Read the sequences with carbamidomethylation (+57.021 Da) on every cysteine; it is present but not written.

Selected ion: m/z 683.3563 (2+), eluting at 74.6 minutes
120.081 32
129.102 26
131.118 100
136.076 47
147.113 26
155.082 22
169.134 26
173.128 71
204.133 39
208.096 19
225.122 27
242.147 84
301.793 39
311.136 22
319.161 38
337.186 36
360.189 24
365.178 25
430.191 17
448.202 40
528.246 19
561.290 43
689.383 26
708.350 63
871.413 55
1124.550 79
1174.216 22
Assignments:
147.113 y1 +K
204.133 y2 +G
319.161 y3 +D
448.202 y4 +E
561.290 y5 +L
708.350 y6 +F
871.413 y7 +Y
1124.550 y10 +GPV
242.147 b2 +IQ
129.102 y1-H2O
430.191 y4-H2O
225.122 b2-NH3
155.082 internal GP
311.136 internal YF
360.189 internal PVY
120.081 immonium F
136.076 immonium Y
Interpretation: IQGPVYFLEDGK (very strong, 99%)
Modified residues: none; Precursor error: +0.3 ppm; Intensity explained: 64%; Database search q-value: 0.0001; Protein: WD repeat domain 17 (Wdr17, E9Q271); Measured neutral mass: 1364.698 Da

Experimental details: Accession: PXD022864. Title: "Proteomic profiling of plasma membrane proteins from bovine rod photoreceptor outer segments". Species listed for the study: Bos taurus and Mus musculus. Experimental condition: material: retina serial section; section number: 6. Proteolysis was carried out with trypsin. The peptide ions were fragmented by HCD; the mass spectrometer was Q Exactive HF.